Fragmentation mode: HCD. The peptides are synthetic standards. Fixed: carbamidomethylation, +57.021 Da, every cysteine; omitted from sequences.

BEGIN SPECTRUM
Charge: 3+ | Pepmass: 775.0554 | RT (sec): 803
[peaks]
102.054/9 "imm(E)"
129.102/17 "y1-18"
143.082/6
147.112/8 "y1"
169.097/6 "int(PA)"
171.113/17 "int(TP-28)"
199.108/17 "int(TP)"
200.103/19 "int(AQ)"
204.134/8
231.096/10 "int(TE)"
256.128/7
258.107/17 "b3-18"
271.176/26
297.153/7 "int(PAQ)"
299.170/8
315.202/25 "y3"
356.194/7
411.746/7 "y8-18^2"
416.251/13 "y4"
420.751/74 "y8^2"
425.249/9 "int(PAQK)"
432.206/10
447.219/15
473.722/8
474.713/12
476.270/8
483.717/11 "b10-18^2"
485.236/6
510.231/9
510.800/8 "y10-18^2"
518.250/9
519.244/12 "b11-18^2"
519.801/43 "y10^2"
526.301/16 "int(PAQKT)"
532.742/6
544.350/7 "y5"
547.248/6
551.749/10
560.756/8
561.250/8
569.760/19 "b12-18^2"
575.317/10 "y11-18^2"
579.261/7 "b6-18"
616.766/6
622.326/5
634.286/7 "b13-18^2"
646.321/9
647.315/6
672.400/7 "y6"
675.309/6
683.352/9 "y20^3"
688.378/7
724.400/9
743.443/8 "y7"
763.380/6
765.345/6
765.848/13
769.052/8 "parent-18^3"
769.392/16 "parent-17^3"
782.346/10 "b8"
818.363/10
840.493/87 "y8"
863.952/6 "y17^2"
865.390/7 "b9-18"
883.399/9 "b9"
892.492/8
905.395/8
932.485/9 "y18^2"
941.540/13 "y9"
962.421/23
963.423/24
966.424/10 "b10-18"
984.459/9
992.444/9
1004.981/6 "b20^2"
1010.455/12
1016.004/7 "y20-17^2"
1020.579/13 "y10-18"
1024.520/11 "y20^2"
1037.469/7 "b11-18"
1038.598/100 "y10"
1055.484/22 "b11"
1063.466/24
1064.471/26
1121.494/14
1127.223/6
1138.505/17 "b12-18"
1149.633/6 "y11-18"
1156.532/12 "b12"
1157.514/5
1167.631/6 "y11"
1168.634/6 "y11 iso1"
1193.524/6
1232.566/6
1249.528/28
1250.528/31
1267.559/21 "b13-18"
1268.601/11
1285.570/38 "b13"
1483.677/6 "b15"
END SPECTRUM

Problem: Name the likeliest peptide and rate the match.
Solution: SSTPSHGQTTATEPTPAQKTPAK
Confidence in the match: 99%